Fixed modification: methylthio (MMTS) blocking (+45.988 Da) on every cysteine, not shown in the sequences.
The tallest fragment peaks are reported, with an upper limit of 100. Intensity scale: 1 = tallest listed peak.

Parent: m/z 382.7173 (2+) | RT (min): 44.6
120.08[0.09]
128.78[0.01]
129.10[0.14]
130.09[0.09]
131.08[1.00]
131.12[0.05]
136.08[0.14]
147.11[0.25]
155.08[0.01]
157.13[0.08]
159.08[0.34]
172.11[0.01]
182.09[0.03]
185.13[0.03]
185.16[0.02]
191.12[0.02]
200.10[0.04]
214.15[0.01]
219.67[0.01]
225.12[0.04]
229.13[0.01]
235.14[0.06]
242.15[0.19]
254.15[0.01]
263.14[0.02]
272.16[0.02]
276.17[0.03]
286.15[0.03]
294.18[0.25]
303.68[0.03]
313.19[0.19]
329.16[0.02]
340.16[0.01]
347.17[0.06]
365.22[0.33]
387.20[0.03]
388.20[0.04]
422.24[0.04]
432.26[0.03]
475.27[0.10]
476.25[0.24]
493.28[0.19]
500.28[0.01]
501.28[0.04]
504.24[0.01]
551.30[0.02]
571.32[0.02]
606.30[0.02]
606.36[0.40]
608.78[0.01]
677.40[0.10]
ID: SALQAFK
How sure: near certain
Molecular formula: C35H57N9O10
Cleavages seen: 6 of 6
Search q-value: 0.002
Precursor neutral mass: 763.420 Da
Specificity: one end was not made by the enzyme
Marked peaks: 147.11 y1, 294.18 y2, 365.22 y3, 493.28 y4, 606.36 y5, 303.68 y5 2+, 677.40 y6, 159.08 b2, 272.16 b3, 129.10 y1-H2O, 130.09 y1-NH3, 276.17 y2-H2O, 475.27 y4-H2O, 476.25 y4-NH3, 254.15 b3-H2O, 131.08 a2, 157.13 int(AL-CO), 172.11 int(QA-CO), 185.13 int(AL), 200.10 int(QA), 214.15 int(LQ-CO), 242.15 int(LQ), 313.19 int(ALQ), 347.17 int(QAF), 120.08 Imm-F

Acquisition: The biological source of the sample is Marchantia polymorpha. Proteins were subjected to digestion with trypsin. Acquisition: HCD on Orbitrap Exploris 480.